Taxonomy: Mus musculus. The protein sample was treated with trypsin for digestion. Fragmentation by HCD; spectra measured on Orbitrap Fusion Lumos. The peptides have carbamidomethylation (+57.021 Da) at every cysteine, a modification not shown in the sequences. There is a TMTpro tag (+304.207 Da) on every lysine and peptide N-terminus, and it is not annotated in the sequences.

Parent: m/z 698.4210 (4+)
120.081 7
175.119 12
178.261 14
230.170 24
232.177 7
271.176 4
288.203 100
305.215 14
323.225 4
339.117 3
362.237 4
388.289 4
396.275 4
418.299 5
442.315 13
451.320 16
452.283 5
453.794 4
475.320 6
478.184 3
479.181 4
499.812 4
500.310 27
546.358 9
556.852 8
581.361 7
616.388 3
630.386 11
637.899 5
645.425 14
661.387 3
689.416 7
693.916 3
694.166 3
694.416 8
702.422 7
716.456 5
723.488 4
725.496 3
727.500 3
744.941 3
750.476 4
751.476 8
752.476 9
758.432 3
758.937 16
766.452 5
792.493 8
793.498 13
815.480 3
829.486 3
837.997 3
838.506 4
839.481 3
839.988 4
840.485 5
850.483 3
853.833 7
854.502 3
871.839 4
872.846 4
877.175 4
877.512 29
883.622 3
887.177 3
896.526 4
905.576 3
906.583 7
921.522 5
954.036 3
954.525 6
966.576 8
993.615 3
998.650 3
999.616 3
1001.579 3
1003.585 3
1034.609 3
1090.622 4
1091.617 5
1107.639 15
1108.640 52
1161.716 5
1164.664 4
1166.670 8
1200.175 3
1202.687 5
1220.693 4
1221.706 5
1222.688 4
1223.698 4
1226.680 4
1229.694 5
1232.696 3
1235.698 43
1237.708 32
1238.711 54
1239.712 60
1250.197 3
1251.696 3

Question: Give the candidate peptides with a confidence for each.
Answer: FKDIFQEIYDKK (firm)

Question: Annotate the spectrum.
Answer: 451.32 y1 +K; 883.62 y2 +K; 442.32 y2++; 998.65 y3 +D; 1161.72 y4 +Y; 581.36 y4++; 637.90 y5++ +I; 702.42 y6++ +E; 766.45 y7++ +Q; 839.99 y8++ +F; 896.53 y9++ +I; 954.04 y10++ +D; 452.28 b1 +F; 999.62 b3 +KD; 500.31 b3++; 556.85 b4++ +I; 630.39 b5++ +F; 694.42 b6++ +Q; 758.94 b7++ +E; 815.48 b8++ +I; 954.53 b10++ +YD; 693.92 precursor-H2O++++; 694.17 precursor-NH3++++; 120.08 imm. F; 305.22 tag ion; 840.49 y8++ isotope
Another precursor seems to contribute: GLAVFISDIR, 2+, precursor 697.92. Ions: 175.12 y1; 288.20 y2; 475.32 b2; 546.36 b3; 645.43 b4; 792.49 b5; 905.58 b6; 1107.64 b8